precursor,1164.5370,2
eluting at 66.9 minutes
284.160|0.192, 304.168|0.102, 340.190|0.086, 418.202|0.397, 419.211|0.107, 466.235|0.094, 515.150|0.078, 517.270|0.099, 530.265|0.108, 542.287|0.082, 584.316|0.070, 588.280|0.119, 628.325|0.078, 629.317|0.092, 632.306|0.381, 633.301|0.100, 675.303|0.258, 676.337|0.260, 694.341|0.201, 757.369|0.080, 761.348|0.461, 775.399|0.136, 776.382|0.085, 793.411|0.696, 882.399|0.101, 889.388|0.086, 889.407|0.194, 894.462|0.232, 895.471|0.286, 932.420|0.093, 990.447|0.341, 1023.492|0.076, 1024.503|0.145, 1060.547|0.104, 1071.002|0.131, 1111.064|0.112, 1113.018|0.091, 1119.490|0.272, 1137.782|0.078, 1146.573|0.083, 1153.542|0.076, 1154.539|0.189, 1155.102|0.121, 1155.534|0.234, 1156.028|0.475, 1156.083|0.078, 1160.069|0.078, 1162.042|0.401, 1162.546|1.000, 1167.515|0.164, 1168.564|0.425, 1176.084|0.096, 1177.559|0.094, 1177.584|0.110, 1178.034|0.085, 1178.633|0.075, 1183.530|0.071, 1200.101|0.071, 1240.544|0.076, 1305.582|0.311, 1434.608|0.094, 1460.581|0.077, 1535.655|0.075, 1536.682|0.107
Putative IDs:
* STLYTQVTQ(+0.98)WETQEDVNER [confident]
PTMs: deamidation on Q9
Molecular formula: C99H150N26O39
Calculated mass: 2327.0553 Da
Measured neutral mass: 2327.059 Da
Order not shown by the fragments: S1-Y4, T5-Q6, N17-R19
What each peak is: 284.160 b3-H2O, 418.202 y3, 517.270 y4, 632.306 y5, 676.337 b6-H2O, 694.341 b6, 761.348 y6, 775.399 b7-H2O, 776.382 b7-NH3, 793.411 b7, 889.407 y7, 894.462 b8, 932.420 y15(2+), 990.447 y8, 1023.492 b9, 1119.490 y9, 1155.534 parent-H2O(2+), 1156.028 parent-NH3(2+), 1305.582 y10, 1434.608 y11, 1535.655 y12

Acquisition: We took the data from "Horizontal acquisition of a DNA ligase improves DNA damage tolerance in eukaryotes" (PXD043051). Organism(s): Adineta vaga. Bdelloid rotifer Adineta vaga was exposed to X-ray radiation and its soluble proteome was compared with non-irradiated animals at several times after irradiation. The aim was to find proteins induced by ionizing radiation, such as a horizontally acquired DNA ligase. Experimental condition: material: whole animal soluble protein extract. Proteolytic enzyme: trypsin. Note that the instrument was timsTOF Pro.